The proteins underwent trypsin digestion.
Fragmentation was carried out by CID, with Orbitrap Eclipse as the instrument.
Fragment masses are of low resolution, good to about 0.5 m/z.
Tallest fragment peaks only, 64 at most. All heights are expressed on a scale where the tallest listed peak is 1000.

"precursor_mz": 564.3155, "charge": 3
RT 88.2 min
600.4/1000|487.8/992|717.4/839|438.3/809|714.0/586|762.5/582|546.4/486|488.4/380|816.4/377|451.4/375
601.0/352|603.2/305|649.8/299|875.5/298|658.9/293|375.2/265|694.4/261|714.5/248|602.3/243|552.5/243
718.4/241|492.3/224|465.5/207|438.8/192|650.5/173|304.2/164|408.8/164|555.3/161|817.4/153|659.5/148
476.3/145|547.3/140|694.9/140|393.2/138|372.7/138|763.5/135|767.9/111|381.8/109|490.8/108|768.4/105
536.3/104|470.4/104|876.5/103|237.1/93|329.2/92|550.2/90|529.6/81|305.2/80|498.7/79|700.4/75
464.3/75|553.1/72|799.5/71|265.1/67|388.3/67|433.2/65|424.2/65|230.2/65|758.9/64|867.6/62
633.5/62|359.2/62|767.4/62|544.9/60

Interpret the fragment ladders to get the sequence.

The 3+ precursor ion, m/z 564.3155, has neutral mass 1689.925 Da.

Start at 19.018 (water plus a proton) and follow the y series from the C-terminus:
y2 304.2: +285.2 = a gap (could be E + R, or V + W, in either order)
y3 375.2: +71.0 = A
y4 488.4: +113.2 = L/I
y5 603.2: +114.8 = D
y6 717.4: +114.2 = N
y7 816.4: +99.0 = V
Between the last y ion and the whole peptide (MH+): 874.5 = a gap, left open

b-ion ladder, read starting at the N-terminus, from a single proton (1.007):
b1 433.2: +432.2 = Q with the terminal +304.21
b2 546.4: +113.2 = L/I
b3 633.5: +87.1 = S
b4 762.5: +129.0 = E
b5 875.5: +113.0 = L/I

Together the steps give [TMTpro]-QLSELVNDLA[285.2 Da], with each open stretch written as its mass. I and L are not distinguished.

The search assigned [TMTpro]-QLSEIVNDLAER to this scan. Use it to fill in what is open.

285.2 Da is ER, whose residues add up to 285.144.
The peptide's calculated mass is 1689.922 Da.

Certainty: 0.99
Fragment ions: y2 at 304.2 | y6²⁺ at 359.2 | y3 at 375.2 | y7²⁺ at 408.8 | b1 at 433.2 | y8²⁺ at 465.5 | b6²⁺ at 487.8 | y4 at 488.4 | b7²⁺ at 544.9 | b2 at 546.4 | b2 isotope at 547.3 | b8²⁺ at 602.3 | y5 at 603.2 | b3 at 633.5 | b9²⁺ at 658.9 | b10²⁺ at 694.4 | y6-NH3 at 700.4 | y6 at 717.4 | y6 isotope at 718.4 | b11²⁺ at 758.9 | b4 at 762.5 | b4 isotope at 763.5 | y7-NH3 at 799.5 | y7 at 816.4 | y7 isotope at 817.4 | b5 at 875.5 | b5 isotope at 876.5